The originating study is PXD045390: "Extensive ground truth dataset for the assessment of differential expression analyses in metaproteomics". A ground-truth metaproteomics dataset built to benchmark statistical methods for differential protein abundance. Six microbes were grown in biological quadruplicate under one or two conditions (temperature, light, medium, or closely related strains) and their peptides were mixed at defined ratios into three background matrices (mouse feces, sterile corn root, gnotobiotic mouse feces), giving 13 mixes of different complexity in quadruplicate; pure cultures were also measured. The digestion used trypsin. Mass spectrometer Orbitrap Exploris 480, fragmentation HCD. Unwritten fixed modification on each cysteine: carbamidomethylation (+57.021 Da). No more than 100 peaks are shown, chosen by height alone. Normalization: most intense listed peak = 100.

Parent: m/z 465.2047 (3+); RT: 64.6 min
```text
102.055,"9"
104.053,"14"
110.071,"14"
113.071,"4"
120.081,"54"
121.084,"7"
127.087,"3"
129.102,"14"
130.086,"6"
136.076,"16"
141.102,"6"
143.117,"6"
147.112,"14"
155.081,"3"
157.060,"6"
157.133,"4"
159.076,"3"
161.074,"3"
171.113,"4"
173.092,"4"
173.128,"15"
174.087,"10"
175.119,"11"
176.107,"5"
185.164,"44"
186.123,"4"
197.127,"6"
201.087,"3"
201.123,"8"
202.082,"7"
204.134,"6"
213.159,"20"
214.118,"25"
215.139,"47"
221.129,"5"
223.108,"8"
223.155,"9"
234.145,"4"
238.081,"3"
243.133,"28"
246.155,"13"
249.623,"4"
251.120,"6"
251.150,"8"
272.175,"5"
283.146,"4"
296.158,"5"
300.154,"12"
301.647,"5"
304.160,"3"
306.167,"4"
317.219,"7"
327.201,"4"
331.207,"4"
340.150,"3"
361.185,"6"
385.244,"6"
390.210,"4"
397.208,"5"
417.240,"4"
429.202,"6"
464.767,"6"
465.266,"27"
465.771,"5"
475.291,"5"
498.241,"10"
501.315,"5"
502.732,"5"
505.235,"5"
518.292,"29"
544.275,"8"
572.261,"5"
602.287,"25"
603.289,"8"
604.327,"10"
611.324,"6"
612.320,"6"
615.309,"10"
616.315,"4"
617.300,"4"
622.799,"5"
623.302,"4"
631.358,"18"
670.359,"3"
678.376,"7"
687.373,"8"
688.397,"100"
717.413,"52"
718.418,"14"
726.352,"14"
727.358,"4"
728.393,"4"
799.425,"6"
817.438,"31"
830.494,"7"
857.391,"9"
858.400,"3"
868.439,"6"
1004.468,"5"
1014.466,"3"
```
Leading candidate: NSGMFMDIHDAR
Estimated probability: 99%
Mods: none | Mass error: +0.6 ppm | Explained intensity: 19% | Backbone bonds with an ion: 9 of 11 | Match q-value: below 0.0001 | Protein match: Lysine--tRNA ligase (lysS, Q1MBK9) | Location: 74-85 | Taxon: Rhizobium johnstonii | Order not shown by the fragments: N1-S2, G3-M4
Annotation: y1 at 175.119, y2 at 246.155, y3 at 361.185, y4 at 498.241, y4(2+) at 249.623, y5 at 611.324, y5(2+) at 306.167, y6 at 726.352, y7 at 857.391, y7(2+) at 429.202, y8 at 1004.468, y8(2+) at 502.732, b2 at 202.082, a2 at 174.087, imm. M at 104.053, imm. H at 110.071, imm. F at 120.081, imm. F iso1 at 121.084, y6 iso1 at 727.358, y7 iso1 at 858.400
Probably mixed in: VILEGTGLK/2 at m/z 465.29, with y1 at 147.112, b2 at 213.159, y3 at 317.219, y6 at 604.327, y7 at 717.413, y8 at 830.494